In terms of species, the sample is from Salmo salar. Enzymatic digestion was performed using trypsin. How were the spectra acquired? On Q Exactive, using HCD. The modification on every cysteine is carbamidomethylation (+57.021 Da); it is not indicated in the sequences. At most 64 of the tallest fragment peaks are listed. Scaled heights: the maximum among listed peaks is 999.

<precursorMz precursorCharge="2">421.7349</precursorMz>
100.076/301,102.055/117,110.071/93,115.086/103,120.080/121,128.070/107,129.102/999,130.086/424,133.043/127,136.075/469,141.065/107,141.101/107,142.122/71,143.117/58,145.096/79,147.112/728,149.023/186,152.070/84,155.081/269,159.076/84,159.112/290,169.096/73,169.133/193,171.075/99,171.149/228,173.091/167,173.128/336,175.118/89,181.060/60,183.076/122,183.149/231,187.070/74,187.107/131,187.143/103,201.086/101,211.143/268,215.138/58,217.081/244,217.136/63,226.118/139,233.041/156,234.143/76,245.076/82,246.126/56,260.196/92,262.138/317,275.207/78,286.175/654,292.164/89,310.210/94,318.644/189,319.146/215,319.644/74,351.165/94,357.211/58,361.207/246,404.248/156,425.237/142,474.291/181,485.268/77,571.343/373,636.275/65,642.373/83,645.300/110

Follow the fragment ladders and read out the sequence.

In neutral form, the 2+ precursor at m/z 421.7349 has a mass of 841.455 Da.

We read the y series from the C-terminus, starting from water plus a proton (19.018):
y1 147.112: +128.094 = K
y2 262.138: +115.026 = D
y3 361.207: +99.069 = V
y4 474.291: +113.084 = L/I
y5 571.343: +97.052 = P
y6 642.373: +71.030 = A
Whole peptide (MH+) minus the last y ion: 200.09 = possibly A + E

Reading, N- to C-terminus: <200.09>APLVDK (unresolved stretches are given as masses). Leu and Ile weigh the same, so both are written L.

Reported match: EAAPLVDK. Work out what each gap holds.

EA weighs 200.080, for the gap of 200.09.
Whole peptide: calculated 841.455 Da, measured 841.455.

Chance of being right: 0.99
Annotated peaks: 129.102 -> y1-H2O, 147.112 -> y1, 286.175 -> y5 2+, 130.086 -> y1-NH3, 571.343 -> y5, 262.138 -> y2, 361.207 -> y3, 474.291 -> y4, 173.091 -> a2, 425.237 -> int. PLVD, 183.076 -> b2-H2O, 102.055 -> a1, 201.086 -> b2, 310.210 -> int. PLV, 351.165 -> b4-H2O, 642.373 -> y6, 357.211 -> y7 2+